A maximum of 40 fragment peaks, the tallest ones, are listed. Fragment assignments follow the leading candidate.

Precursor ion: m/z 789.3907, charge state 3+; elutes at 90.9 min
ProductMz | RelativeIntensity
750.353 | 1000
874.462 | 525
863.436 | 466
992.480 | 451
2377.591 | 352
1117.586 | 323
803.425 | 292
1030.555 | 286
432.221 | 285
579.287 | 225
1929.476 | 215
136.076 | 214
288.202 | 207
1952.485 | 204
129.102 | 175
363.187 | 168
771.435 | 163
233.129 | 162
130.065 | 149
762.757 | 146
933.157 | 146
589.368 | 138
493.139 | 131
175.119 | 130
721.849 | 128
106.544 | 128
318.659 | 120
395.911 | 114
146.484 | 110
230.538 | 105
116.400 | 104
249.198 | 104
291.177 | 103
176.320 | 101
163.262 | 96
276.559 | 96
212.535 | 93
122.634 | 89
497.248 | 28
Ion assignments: 363.187 [y3+ +TDK]; 803.425 [y7+]; 874.462 [y8+ +A]; 1030.555 [y10+ +GV]; 1117.586 [y11+ +S]; 579.287 [b5+]; 318.659 [b6++ +G]; 750.353 [b7+ +N]; 863.436 [b8+ +I]; 432.221 [b8++]; 992.480 [b9+ +E]; 129.102 [y1-H2O+]
Best hit: [Carbamidomethyl]-HVGDLGNIEADASGVANVNITDK, probability 20%; H[Carbamidomethyl]VGDLGNIEADASGVANVNITDK, probability 10%; HVGD[Carbamidomethyl]LGNIEADASGVANVNITDK, probability 5%
The fragments leave the site open.
Observed mass: 2365.150 Da

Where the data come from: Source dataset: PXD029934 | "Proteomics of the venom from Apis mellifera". The sample derives from Apis mellifera. Proteo-transcriptomic and comparative genomic study of the origin of bee venom genes across hymenopteran genomes. This dataset holds a single shotgun proteomics run of crude honeybee venom used to validate transcriptome-predicted venom proteins. Experimental condition: material: crude venom. Proteins were proteolysed with trypsin. Instrument of acquisition: Q Exactive HF-X.